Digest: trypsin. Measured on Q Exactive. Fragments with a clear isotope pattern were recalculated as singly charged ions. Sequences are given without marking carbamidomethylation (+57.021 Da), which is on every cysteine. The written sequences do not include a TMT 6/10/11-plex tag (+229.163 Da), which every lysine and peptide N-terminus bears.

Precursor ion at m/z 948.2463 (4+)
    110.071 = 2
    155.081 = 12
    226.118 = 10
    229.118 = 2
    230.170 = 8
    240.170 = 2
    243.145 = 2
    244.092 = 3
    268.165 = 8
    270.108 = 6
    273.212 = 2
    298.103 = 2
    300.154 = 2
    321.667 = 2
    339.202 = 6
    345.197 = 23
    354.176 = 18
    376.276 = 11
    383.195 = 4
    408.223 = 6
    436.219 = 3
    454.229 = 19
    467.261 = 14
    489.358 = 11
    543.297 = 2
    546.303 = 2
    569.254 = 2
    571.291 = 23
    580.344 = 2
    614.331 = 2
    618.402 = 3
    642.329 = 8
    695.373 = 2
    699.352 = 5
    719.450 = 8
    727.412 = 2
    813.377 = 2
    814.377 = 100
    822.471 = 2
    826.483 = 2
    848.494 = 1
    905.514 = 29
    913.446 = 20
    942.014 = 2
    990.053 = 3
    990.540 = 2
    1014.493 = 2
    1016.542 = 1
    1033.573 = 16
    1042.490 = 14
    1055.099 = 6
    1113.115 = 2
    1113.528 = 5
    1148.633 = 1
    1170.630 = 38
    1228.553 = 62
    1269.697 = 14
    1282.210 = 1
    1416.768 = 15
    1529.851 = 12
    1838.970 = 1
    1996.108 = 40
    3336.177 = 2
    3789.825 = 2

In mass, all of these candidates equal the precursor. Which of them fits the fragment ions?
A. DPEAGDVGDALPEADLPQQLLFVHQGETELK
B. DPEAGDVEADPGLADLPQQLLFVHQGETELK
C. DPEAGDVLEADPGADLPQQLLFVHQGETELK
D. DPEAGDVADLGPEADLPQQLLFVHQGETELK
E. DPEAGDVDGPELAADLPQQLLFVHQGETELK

B
Match counts for b and y ions: 19 for A, 22 for B, 19 for C, 19 for D and 19 for E.

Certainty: 0.99
Peak labels: 814.377 (b6); 1228.553 (b10); 1996.108 (y15); 1170.630 (y8); 905.514 (y6); 571.291 (b3); 345.197 (b1); 913.446 (b7); 454.229 (int. DLPQ); 354.176 (int. PQQ); 1033.573 (y7); 1416.768 (y10); 1269.697 (y9); 467.261 (int. LPQQ); 1042.490 (b8); 155.081 (int. PG); 1529.851 (y11); 489.358 (y2); 376.276 (y1); 226.118 (int. PQ); 230.170 (intact tag); 268.165 (int. PGL); 719.450 (y4); 642.329 (b4); 270.108 (int. DPG); 1055.099 (y16++); 339.202 (int. LPQ); 1113.528 (b9); 699.352 (b5); 383.195 (int. DPGL); 618.402 (y3); 244.092 (int. AGD); 990.053 (y15-NH3++); 229.118 (int. VE); 1014.493 (a8); 543.297 (a3); 580.344 (int. PQQLL); 110.071 (immonium H); 614.331 (a4); 569.254 (int. PEAGDV); 727.412 (int. PQQLLF); 300.154 (int. VEA); 848.494 (y5); 1016.542 (y7-NH3)